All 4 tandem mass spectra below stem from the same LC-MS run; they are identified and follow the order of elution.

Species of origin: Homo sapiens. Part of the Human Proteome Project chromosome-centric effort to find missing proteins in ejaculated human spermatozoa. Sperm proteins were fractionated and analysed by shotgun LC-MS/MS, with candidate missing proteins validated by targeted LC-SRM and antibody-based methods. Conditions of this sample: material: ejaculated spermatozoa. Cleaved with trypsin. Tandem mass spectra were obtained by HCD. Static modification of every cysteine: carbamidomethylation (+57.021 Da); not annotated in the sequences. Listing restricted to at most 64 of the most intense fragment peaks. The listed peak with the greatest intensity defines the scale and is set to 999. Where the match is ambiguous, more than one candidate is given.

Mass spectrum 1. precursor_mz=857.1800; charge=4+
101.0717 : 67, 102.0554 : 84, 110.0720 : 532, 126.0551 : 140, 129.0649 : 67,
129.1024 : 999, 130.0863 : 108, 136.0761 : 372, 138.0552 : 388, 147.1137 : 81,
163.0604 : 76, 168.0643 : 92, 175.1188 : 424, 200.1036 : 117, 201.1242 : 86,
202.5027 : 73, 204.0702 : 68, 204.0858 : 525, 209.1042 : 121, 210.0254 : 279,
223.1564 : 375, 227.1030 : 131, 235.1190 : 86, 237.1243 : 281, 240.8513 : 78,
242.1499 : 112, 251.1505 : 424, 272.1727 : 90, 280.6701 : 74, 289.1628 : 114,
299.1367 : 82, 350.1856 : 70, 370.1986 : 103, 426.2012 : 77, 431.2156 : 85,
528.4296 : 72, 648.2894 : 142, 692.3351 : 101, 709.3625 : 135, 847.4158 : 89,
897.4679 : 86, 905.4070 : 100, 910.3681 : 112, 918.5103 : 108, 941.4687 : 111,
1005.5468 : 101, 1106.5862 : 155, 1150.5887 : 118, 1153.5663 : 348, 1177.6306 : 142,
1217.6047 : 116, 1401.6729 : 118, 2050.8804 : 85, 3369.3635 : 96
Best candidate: HLHAFAN[Deamidated]SLKPEQASPSAHSHATSPLEEFKR - 85%
Monoisotopic mass: 3424.6913 Da | Taxon: Homo sapiens
What each peak is:
101.0717  imm. Q
102.0554  imm. E
110.0720  imm. H
175.1188  y(1)+
223.1564  a(2)+
251.1505  b(2)+
370.1986  b(3)-H2O+
426.2012  PEQA internal
897.4679  y(16)++
918.5103  y(7)+
1005.5468  y(8)+
1106.5862  y(9)+
1153.5663  y(21)++
1177.6306  y(10)+
1217.6047  y(22)++
1401.6729  y(26)-H2O++

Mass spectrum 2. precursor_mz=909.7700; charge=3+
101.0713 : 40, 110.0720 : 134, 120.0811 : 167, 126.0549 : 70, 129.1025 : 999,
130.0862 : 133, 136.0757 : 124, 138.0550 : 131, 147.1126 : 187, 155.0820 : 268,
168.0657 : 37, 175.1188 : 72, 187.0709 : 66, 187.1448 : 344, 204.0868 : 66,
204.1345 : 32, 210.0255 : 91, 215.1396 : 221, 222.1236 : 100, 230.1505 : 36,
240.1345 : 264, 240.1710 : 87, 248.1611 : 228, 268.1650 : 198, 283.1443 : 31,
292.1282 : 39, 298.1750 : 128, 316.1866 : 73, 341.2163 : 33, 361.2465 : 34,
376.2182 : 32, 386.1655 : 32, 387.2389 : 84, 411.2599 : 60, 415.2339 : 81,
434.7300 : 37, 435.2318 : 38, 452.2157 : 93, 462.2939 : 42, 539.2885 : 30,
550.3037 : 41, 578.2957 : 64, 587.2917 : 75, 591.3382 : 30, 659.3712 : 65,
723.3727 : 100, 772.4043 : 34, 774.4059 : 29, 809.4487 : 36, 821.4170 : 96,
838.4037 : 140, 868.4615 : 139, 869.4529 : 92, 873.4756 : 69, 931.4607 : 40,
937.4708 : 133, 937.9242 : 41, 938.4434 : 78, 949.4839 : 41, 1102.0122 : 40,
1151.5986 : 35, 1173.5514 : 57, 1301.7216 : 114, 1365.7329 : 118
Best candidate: EKPGIFYQQEFADSHQTEETLTK with an M+1 precursor - 85%
Monoisotopic mass: 2725.2871 Da | Taxon: Homo sapiens
What each peak is:
101.0713  imm. Q
110.0720  imm. H
120.0811  imm. F
129.1025  y(1)-H2O+
130.0862  y(1)-NH3+
136.0757  imm. Y
147.1126  y(1)+
230.1505  a(2)+
240.1345  b(2)-H2O+
248.1611  y(2)+
268.1650  PGI internal
298.1750  TLT-H2O internal
316.1866  TLT internal
361.2465  y(3)+
386.1655  QQE internal
415.2339  PGIF internal
462.2939  y(4)+
578.2957  y(10)-H2O++
587.2917  y(10)++
591.3382  y(5)+
821.4170  y(7)+
931.4607  y(8)-H2O+
937.9242  y(16)-NH3++
949.4839  y(8)+

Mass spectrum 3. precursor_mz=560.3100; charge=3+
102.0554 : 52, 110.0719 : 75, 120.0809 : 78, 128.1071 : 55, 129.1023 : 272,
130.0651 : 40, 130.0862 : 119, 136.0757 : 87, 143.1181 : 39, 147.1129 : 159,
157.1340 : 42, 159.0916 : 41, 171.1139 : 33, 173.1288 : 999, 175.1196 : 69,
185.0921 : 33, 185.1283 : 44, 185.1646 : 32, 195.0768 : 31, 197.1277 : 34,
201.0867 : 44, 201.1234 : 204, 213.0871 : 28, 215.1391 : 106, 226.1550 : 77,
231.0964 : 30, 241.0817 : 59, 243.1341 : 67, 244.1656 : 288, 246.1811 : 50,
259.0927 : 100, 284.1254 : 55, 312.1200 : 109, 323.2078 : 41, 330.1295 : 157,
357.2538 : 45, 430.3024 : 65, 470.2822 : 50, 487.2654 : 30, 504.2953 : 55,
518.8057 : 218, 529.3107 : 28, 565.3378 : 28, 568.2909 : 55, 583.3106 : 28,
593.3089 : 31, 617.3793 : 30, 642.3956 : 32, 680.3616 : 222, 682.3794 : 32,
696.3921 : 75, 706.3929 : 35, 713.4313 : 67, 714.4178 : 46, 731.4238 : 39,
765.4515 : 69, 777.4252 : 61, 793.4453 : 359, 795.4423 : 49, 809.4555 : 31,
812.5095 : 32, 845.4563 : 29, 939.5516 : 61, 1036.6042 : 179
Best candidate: SLEEAIPPKEIDIPK - 90%
Monoisotopic mass: 1677.9189 Da | Taxon: Homo sapiens
What each peak is:
102.0554  imm. E
129.1023  y(1)-H2O+
130.0862  y(1)-NH3+
147.1129  y(1)+
157.1340  AI-CO internal
173.1288  a(2)+
185.1283  AI internal
201.0867  EA internal
201.1234  b(2)+
215.1391  LE-CO internal
226.1550  y(2)-H2O+
231.0964  EE-CO internal
241.0817  EE-H2O internal
243.1341  LE internal
244.1656  y(2)+
259.0927  EE internal
312.1200  EEA-H2O internal
323.2078  PPK internal
330.1295  EEA internal
357.2538  y(3)+
470.2822  y(8)++
518.8057  y(9)++
565.3378  PPKEI internal
583.3106  PKEID internal
680.3616  PPKEID internal
696.3921  y(6)-H2O+
939.5516  y(8)+
1036.6042  y(9)+

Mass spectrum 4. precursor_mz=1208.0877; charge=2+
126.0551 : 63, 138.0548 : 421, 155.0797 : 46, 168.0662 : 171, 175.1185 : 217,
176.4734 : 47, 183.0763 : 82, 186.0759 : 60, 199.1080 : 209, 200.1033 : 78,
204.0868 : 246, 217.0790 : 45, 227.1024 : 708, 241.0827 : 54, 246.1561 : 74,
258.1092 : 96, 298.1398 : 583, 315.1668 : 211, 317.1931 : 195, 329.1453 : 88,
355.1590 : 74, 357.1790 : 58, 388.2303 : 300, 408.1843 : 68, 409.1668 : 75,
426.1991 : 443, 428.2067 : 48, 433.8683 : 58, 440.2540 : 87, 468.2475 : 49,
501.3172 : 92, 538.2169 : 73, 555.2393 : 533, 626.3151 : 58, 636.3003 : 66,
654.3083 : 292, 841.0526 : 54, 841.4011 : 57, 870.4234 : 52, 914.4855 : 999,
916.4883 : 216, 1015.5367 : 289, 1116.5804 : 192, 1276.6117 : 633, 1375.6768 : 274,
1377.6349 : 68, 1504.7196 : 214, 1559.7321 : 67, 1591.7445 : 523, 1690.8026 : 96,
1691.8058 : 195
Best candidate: GIPEAQEVSEVCTTPGCVIAAAR - 99%
Monoisotopic mass: 2414.1570 Da | Taxon: Homo sapiens
What each peak is:
155.0797  PG internal
175.1185  y(1)+
199.1080  TP internal
200.1033  AQ internal
227.1024  PE internal
246.1561  y(2)+
258.1092  QE internal
298.1398  PEA internal
317.1931  y(3)+
329.1453  EAQ internal
357.1790  QEV internal
388.2303  y(4)+
426.1991  PEAQ internal
468.2475  b(5)+
501.3172  y(5)+
555.2393  PEAQE internal
654.3083  PEAQEV internal
914.4855  y(9)+
1015.5367  y(10)+
1116.5804  y(11)+
1276.6117  y(12)+
1375.6768  y(13)+
1504.7196  y(14)+
1591.7445  y(15)+
1690.8026  y(16)+